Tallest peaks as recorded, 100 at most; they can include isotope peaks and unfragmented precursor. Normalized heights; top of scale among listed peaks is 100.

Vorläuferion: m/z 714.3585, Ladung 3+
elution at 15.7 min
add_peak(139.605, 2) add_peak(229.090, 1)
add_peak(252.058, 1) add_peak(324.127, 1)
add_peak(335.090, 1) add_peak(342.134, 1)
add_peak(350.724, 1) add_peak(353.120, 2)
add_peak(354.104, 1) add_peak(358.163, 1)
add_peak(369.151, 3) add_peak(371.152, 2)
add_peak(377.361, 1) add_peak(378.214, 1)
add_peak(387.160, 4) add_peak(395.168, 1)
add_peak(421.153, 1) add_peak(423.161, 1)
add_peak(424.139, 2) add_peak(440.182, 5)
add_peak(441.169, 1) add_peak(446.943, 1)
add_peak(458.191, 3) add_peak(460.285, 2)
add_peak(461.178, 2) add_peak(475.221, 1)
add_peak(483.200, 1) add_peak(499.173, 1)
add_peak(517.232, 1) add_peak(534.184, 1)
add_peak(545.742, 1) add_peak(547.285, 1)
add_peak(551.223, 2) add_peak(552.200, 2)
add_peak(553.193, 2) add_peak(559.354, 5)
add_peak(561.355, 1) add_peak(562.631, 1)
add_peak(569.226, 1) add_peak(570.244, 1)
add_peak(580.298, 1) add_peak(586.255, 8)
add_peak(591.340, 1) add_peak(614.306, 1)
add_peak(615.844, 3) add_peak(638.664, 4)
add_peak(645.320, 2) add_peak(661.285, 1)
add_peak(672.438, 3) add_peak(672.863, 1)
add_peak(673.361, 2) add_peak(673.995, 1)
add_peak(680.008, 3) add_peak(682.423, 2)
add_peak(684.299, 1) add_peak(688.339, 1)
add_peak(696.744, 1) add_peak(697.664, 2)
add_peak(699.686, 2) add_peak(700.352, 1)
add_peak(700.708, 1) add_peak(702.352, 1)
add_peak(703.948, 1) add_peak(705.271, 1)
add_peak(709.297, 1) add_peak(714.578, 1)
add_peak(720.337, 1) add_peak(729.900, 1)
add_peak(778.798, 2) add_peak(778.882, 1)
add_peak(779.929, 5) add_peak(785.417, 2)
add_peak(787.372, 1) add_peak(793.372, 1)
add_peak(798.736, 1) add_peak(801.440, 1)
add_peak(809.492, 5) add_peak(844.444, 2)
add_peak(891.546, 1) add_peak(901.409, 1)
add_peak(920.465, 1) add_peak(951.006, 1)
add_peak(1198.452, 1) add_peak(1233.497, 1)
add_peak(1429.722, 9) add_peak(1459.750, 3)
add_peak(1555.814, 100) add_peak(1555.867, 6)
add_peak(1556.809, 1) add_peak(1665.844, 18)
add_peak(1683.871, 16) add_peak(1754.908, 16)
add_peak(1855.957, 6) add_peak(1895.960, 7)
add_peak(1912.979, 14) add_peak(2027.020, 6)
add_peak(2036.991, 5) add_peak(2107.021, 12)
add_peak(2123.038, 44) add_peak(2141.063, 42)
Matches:
#1 NNGTAQPNDSSFVHLVTALR (confident, 99%)
Formula: C91H145N29O31
Monoisotopic mass: 2140.0661 Da
Error: -5.8 ppm
Share of listed intensity explained: 56%
Cleavages seen: 12 of 19
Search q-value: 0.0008
Cleavage: one end was not made by the enzyme
Order taken from the database: P7-N8, D9-F12, T17-R20
Peaks accounted for:
b2	229.090
b4-H2O	369.151
b4	387.160
b5-H2O	440.182
b5-NH3	441.169
y4	460.285
y5	559.354
b6-NH3	569.226
b6	586.255
y6	672.438
y12^2	672.863
y12^2 iso1	673.361
y7	809.492
b12	1233.497
y14	1555.814
y14 iso1	1556.809
y15	1683.871
y16	1754.908
y17	1855.957
y18-NH3	1895.960
y18	1912.979
y19	2027.020
precursor	2141.063

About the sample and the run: The enzyme used for digestion was trypsin. The instrument was timsTOF Pro, and the fragmentation method was CID.